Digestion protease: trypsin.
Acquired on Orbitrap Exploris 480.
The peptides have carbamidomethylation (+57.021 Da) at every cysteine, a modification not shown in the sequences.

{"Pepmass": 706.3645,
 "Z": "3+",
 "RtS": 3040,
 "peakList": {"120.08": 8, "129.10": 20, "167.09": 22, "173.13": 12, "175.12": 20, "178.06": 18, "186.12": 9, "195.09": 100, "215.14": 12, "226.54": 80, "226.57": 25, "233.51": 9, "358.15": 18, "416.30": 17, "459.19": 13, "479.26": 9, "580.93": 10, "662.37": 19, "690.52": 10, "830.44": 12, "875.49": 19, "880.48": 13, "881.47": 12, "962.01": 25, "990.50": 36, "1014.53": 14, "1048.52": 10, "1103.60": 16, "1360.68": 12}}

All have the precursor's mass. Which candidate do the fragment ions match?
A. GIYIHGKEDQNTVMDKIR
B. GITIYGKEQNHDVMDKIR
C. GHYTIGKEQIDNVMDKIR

C.

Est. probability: 99%
Peak assignments:
mz,ion
175.12,y1
416.30,y3
662.37,y5
875.49,y7
990.50,y8
1103.60,y9
1360.68,y11
880.48,y15^2
962.01,y16^2
195.09,b2
358.15,b3
459.19,b4
167.09,a2
186.12,GK internal
215.14,TI internal